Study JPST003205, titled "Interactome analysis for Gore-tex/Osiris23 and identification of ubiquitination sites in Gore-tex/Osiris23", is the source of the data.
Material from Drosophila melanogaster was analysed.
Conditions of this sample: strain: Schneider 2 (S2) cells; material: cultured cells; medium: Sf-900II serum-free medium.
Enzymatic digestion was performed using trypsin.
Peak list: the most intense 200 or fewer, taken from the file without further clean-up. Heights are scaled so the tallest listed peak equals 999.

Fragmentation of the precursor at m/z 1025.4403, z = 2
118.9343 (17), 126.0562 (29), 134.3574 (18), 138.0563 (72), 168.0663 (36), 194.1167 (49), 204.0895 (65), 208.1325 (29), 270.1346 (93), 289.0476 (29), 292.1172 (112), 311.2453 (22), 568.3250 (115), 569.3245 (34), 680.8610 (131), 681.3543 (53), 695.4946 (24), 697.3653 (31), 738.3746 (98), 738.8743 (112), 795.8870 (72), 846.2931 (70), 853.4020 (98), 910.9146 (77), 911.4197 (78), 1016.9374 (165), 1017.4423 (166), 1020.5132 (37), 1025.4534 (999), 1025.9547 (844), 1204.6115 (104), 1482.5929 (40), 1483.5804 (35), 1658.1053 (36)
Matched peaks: 568.33 [y6+], 697.37 [y7+], 1020.51 [y10+], 1204.61 [y12+], 680.86 [y13++], 738.37 [y14++], 795.89 [y15++], 853.40 [y16++], 910.91 [y17++], 846.29 [b7+], 1482.59 [b13+], 1016.94 [parent-NH3++], 1025.45 [parent++], 569.32 [y6+ M+1], 738.87 [y14++ M+1], 911.42 [y17++ M+1], 1017.44 [parent-NH3++ M+1], 1025.95 [parent++ M+1]
Proposed peptides:
1. NDDDDDRPSPPEEPAAGPR	high
Modifications: none; Chemical formula: C82H124N26O36; Backbone bonds with an ion: 9 of 18; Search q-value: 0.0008; Protein match: Proteasome subunit alpha type-1 (Prosalpha6, P12881); Position in protein: 249-267; Organism: Drosophila melanogaster; Neutral mass: 2048.866 Da; Residues the ladder does not order: N1-D2, P8-S9, P10-E12, P14-R19